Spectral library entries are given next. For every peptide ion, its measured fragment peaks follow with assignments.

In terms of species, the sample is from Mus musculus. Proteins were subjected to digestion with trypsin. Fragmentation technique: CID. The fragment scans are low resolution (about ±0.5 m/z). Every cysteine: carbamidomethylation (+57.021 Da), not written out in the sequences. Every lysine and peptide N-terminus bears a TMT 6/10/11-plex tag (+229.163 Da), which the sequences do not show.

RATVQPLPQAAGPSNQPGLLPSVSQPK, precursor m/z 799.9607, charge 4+
237.3:2
266.1:1
344.9:1
353.0:2
371.2:2
376.1:2
381.1:2
393.0:2
394.1:2
472.3:3
473.1:80 = y2
474.2:17 = y2 iso1
475.2:3
481.1:4
486.4:22 = y7^2
498.1:9 = b7^2
499.1:19
542.8:4 = y8^2
594.1:2
595.1:1
601.2:4 = y3
602.1:2 = y3 iso1
610.8:3 = b9^2
612.1:1
615.9:8
616.7:2
646.4:7 = b10^2
648.6:1
667.5:3
671.3:1
676.5:4
681.9:20 = b11^2
682.9:2
688.1:12 = y4
689.1:4 = y4 iso1
689.8:1
695.9:3
705.2:33
710.5:5
732.2:1
733.7:1
736.8:3
742.0:4
742.9:68
746.3:1
765.1:2
768.8:2
770.6:2
773.6:3
775.1:5
779.1:3
780.2:3
782.0:2
783.0:1
785.2:5 = b5
787.4:2
791.2:2
793.8:2
822.0:1
831.3:52
832.3:2
837.1:6
837.7:1
851.1:1
859.1:1
860.1:4
862.2:1
865.8:3
866.4:4
867.1:3
871.9:1
879.1:2
903.0:21
909.0:27 = y16-H2O^2
910.2:2
911.1:2
913.9:1
923.4:20 = b16^2
924.1:10
925.2:2
940.8:1
953.4:1
954.3:3 = y7-NH3
971.3:25 = y7
972.3:14 = y7 iso1
977.1:3
978.1:2
1000.7:4
1057.3:32 = b19^2
1058.4:2
1084.3:1
1105.2:1
1113.9:100 = b20^2
1197.3:1
1205.8:2
1255.4:4
1256.3:3
1298.9:2
1362.7:6
1363.9:5
Reliability: 99%

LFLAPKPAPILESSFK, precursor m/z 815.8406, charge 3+
343.2:6 = b1
376.2:4 = y1
490.2:9 = b2
523.4:5
550.7:2
551.7:5
554.4:6
563.4:2
565.0:36 = b6^2
575.7:4
591.3:13 = y12^3
603.3:10 = b3
604.3:6
610.2:7 = y3
613.2:3
615.4:2
628.2:2
635.0:9
636.9:14
649.1:59 = b8^2
669.3:3
674.3:22 = b4
675.4:8 = b4 iso1
685.5:11
693.2:19
694.0:16
697.1:13 = y4 or b9^2
698.1:4
714.5:3
729.0:2
740.4:5
744.5:3
754.3:27 = b10^2 or b5-NH3
763.5:3
764.1:5
766.8:4
767.8:3
774.7:2
780.9:10
785.4:11
786.5:5
788.3:4
789.8:100
790.9:6
791.7:3
792.6:4
795.2:2
798.4:10
800.3:7
801.0:4
802.5:2
803.9:4
805.6:3
807.5:5
808.3:2
810.1:15
826.2:9 = y5
827.1:3 = y5 iso1
828.2:3
865.5:4
875.2:17 = b12^2
880.9:3
885.7:31
886.7:68 = y12^2
909.3:4
913.0:2
918.6:3
919.4:2
920.8:2
922.0:13 = y13^2
922.7:15
934.0:2
935.0:3
939.4:11 = y6
940.5:2 = y6 iso1
943.0:3
953.5:5
962.4:5
978.4:6
979.2:10
1016.4:2
1027.1:3
1028.1:5
1035.6:2
1043.3:4
1052.3:21 = y15^2
1053.1:9
1067.9:3
1102.3:4
1103.3:3
1108.9:9
1129.7:3
1144.3:11
1145.0:24
1145.9:17
1146.7:12
1149.5:16 = y8
1150.5:15
1317.6:9 = y10
1318.6:13
Reliability: 99%

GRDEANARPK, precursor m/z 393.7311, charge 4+
211.2:2
222.3:5
230.2:22
231.2:14
237.3:9 = y2^2
243.7:8
249.9:2
279.2:1
279.8:27 = b3^2
287.2:2
288.7:4
300.7:2
304.2:2
305.2:4
306.8:3
313.4:2
314.6:3
315.4:2
326.6:2
330.3:8
333.3:2
335.6:1
340.9:2
342.0:2
344.3:19 = b4^2
346.5:2
347.8:4
350.8:10 = y4^2
353.2:2
355.1:2
356.1:1
358.0:5
358.9:3
361.4:4
362.2:1
365.9:3
366.7:2
367.3:52 = b8^3
369.9:2
370.8:2
371.9:2
373.3:6
374.5:5
376.2:13 = y1
377.4:2 = y1 iso1
379.2:22
382.2:2
383.3:1
384.6:3
385.6:4
388.0:5
389.3:10 = prec-H2O^4
399.5:9
401.3:3
405.6:55
406.9:2
407.8:25 = y5^2
413.2:3
422.8:2
426.1:1
428.1:2
434.8:2
436.8:24 = b6^2
442.5:2
443.3:40 = b2 or y6^2
444.3:2
448.3:10
455.1:1
458.1:8
461.3:3
463.1:2
464.1:2
466.5:10
467.5:5
472.2:97 = b7^2
473.2:100 = y2
474.4:9 = y2 iso1
480.9:15
481.9:5
482.7:6
491.8:3
492.8:3
498.6:7
499.4:4
505.1:2
507.8:32 = y7^2
512.8:5
519.0:3
520.3:1
527.8:2
529.1:4
530.1:2
533.1:3
541.6:15
547.8:3
550.4:2
556.5:7
565.3:7
629.3:1
670.1:4
Reliability: 99%

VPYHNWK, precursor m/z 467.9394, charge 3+
158.0:3
175.1:9
190.1:2
230.2:5
272.1:5
273.1:7
284.4:1
301.1:4 = a1
305.1:3
321.6:2
329.3:3 = b1
330.3:2
338.7:3
342.0:2
349.7:5
363.7:23 = b4^2
372.4:2
375.2:1
376.1:13 = y1
377.2:3 = y1 iso1
378.1:1
393.2:22
394.0:2
398.8:3
407.1:6
408.1:1
414.3:3
417.1:2
420.8:36 = b5^2
423.3:1
427.8:2
429.2:4
430.0:1
432.2:1
433.0:20
437.1:2
441.3:14
445.1:2
446.1:2
447.0:10
448.1:2
450.1:2
451.1:3
452.2:3
453.2:2
454.4:3
455.3:2
456.2:11
457.4:2
458.5:3
459.3:7
460.2:1
461.5:4
462.2:100 = prec-H2O^3
463.1:2
463.7:2
499.8:5
502.6:2
505.0:2
513.7:8
515.3:3
519.4:1
522.3:3
528.3:1
530.3:3
535.0:3
537.3:3
543.2:27
544.4:2
561.4:4
562.2:19 = y2
563.2:4 = y2 iso1
568.2:2
572.1:1
577.7:1
586.5:2
589.3:17 = b3
590.2:5 = b3 iso1
614.2:21
615.6:1
620.2:1
622.8:5
624.0:2
624.6:2
635.2:8
659.4:2
662.2:2
663.4:6
676.2:17 = y3
677.3:5 = y3 iso1
706.2:5
726.3:5 = b4
727.2:1 = b4 iso1
733.1:2
761.3:17
777.2:6
778.2:9
779.3:7
780.2:4
781.3:4
Reliability: 95%